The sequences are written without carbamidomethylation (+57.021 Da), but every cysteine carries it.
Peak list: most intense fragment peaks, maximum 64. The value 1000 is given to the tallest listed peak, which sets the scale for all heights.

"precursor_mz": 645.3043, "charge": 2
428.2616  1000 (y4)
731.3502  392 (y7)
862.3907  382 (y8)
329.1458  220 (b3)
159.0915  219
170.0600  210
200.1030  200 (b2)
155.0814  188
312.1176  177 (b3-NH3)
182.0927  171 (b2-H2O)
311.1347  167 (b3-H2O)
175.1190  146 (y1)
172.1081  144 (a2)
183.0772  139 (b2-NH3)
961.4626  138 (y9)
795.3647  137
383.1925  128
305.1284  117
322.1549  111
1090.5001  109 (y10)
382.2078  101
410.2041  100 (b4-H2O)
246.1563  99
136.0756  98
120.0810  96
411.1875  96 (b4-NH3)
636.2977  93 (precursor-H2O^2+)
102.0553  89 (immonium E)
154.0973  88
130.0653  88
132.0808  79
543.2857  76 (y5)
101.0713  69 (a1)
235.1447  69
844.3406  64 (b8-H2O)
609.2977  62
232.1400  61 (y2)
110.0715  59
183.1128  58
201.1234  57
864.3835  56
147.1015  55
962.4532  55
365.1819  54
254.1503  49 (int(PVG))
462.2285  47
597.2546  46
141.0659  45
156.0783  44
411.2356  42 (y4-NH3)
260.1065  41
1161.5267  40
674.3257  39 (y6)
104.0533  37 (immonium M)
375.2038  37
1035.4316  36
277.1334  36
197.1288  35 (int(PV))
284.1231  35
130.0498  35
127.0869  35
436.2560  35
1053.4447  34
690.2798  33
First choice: QAEVMGMDPVGR
Probability correct: 99%
Next best: none
Mods: none
Monoisotopic mass: 1288.5904 Da
Mass error: +2.8 ppm
Protein: Flagellar associated protein (CHLRE_05g238280v5, A0A2K3DSZ7)
Position in protein: 163-174
Protein's organism: Chlamydomonas reinhardtii

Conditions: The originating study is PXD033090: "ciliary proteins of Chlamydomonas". The analysed material came from Chlamydomonas reinhardtii. The sample: strain: 21gr (CC-1690, mt+); genotype: wild type; material: cilia. The proteins had been digested by trypsin. Spectra were recorded on Q Exactive HF using HCD fragmentation.